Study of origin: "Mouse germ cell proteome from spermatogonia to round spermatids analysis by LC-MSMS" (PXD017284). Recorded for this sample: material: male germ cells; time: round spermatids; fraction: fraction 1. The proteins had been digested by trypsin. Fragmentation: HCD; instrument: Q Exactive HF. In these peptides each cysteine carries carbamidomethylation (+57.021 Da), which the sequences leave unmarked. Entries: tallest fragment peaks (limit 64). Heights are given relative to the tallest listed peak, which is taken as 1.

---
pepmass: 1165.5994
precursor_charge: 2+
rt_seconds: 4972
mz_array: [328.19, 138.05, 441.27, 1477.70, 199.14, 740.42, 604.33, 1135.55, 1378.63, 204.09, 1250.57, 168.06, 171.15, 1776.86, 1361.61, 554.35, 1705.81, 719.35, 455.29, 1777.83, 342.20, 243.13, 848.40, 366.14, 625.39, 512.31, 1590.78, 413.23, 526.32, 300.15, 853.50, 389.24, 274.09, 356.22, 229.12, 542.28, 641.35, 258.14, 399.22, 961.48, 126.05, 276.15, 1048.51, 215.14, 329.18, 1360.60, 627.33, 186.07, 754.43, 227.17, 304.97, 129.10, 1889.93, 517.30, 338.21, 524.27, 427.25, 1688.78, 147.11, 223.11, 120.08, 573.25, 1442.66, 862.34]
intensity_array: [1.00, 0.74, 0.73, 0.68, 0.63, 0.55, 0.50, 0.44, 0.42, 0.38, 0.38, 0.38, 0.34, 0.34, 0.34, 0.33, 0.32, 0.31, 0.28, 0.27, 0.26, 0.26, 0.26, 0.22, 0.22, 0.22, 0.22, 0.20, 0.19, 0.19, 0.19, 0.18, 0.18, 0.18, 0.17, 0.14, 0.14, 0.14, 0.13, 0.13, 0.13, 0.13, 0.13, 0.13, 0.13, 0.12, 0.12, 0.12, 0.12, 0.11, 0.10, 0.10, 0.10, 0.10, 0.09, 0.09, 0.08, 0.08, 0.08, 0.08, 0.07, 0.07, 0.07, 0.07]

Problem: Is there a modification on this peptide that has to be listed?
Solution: Yes. Modification(s): deamidation on N11.

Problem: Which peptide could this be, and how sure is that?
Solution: VVELLADIVQN(deam)SSLEDSQIEK
Confidence: 0.99
Other candidates: nothing close

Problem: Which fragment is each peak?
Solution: 129.10 y1-H2O, 147.11 y1, 171.15 a2, 199.14 b2, 215.14 int. EL-CO, 227.17 int. LL, 229.12 int. VE, 243.13 int. EL, 258.14 y2-H2O, 276.15 y2, 300.15 int. LAD, 328.19 b3, 338.21 int. ELL-H2O, 342.20 int. VEL, 356.22 int. ELL, 389.24 y3, 399.22 int. ADIV, 427.25 int. ELLA, 441.27 b4, 455.29 int. VELL, 517.30 y4, 554.35 b5, 604.33 y5, 625.39 b6, 719.35 y6, 740.42 b7, 848.40 y7, 853.50 b8, 961.48 y8, 1048.51 y9, 1135.55 y10, 1250.57 y11, 1361.61 y12-NH3, 1378.63 y12, 1477.70 y13, 1590.78 y14, 1688.78 y15-NH3, 1705.81 y15, 1776.86 y16, 1889.93 y17